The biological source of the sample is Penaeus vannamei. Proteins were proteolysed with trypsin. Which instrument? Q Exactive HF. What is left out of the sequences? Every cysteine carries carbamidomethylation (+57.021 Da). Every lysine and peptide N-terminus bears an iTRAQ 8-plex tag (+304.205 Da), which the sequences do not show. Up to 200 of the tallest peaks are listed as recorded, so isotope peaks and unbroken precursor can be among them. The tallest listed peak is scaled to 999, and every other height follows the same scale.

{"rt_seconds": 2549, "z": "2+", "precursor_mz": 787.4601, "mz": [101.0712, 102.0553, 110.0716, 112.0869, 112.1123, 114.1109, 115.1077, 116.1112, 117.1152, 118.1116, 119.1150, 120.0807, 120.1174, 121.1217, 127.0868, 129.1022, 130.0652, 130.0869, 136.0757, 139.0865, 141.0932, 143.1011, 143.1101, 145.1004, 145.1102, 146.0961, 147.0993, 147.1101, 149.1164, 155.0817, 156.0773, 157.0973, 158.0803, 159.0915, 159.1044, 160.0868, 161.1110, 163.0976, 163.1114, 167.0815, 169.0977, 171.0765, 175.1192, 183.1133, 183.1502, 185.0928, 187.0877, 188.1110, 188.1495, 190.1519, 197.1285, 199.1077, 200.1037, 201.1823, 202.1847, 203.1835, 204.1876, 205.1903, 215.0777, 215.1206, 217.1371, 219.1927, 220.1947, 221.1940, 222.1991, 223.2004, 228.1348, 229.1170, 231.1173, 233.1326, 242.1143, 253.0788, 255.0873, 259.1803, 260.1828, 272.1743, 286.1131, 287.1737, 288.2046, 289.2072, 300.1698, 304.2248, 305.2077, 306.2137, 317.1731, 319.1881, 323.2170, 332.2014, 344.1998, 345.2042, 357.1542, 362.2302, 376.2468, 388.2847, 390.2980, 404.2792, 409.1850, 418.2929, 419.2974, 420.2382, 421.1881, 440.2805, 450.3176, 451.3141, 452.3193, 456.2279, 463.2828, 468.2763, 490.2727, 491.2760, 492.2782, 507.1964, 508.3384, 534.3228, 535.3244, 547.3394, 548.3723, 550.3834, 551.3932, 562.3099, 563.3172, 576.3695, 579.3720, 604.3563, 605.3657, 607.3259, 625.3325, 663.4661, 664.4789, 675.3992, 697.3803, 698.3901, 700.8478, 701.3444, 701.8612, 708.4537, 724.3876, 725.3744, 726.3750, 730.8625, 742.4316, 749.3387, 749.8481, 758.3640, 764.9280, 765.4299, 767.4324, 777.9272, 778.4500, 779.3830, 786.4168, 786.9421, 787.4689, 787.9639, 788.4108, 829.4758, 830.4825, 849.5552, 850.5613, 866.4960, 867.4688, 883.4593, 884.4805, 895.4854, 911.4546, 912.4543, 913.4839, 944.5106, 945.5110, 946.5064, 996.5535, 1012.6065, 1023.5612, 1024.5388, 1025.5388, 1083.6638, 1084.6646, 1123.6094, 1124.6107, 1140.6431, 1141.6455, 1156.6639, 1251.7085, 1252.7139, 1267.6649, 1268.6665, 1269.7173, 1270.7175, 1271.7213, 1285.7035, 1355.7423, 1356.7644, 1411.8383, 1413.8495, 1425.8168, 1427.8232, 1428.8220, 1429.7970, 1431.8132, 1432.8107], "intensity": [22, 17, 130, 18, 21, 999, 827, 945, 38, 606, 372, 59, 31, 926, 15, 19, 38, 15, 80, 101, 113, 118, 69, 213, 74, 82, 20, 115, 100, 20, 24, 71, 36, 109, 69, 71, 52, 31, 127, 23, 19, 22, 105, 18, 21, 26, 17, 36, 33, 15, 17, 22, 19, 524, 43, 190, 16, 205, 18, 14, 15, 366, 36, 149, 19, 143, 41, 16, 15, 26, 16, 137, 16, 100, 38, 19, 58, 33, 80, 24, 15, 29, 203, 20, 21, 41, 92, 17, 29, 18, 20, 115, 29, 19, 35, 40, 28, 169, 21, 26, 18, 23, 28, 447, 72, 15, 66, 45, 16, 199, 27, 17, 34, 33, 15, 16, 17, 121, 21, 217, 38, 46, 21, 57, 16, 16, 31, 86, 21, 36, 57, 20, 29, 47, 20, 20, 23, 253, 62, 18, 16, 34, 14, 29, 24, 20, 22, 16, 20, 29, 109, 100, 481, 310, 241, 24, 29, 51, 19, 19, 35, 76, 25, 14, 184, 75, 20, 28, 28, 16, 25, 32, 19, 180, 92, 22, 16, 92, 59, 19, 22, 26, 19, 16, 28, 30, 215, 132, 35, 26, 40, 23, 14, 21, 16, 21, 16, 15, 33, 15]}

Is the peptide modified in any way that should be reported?
Nope.

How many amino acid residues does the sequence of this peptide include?
The peptide is 8 residues long.

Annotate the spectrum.
114.1109 (reporter); 116.1112 (reporter); 121.1217 (reporter); 115.1077 (reporter); 118.1116 (reporter); 451.3141 (y1); 119.1150 (reporter); 725.3744 (b4); 562.3099 (b3); 491.2760 (b2); 911.4546 (b5); 1024.5388 (b6); 550.3834 (y2); 362.2302 (b1); 159.0915 (imm. W); 1025.5388 (b6 isotope); 1123.6094 (b7); 663.4661 (y3); 136.0757 (imm. Y); 883.4593 (a5); 912.4543 (b5 isotope); 452.3193 (y1 isotope); 463.2828 (a2); 726.3750 (b4 isotope); 1124.6107 (b7 isotope); 697.3803 (a4); 849.5552 (y4); 117.1152 (reporter); 563.3172 (b3 isotope); 534.3228 (a3); 1012.6065 (y5); 120.1174 (reporter); 492.2782 (b2 isotope); 1083.6638 (y6); 778.4500 (p-18^2+); 698.3901 (a4 isotope); 850.5613 (y4 isotope); 421.1881 (internal AYW); 102.0553 (imm. E); 1084.6646 (y6 isotope); 535.3244 (a3 isotope)

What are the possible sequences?
  GEAYWLVK (0.99)

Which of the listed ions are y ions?
y1, y2, y3, y4, y5 and y6.

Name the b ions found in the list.
b1, b2, b3, b4, b5, b6 and b7.

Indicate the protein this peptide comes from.
Cathepsin l (cathepsin L, Q27759), residues 287 to 294; it is shared, with other genes numbering 1.

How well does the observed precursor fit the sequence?
The expected m/z is 787.4635, making the error -4.4 ppm.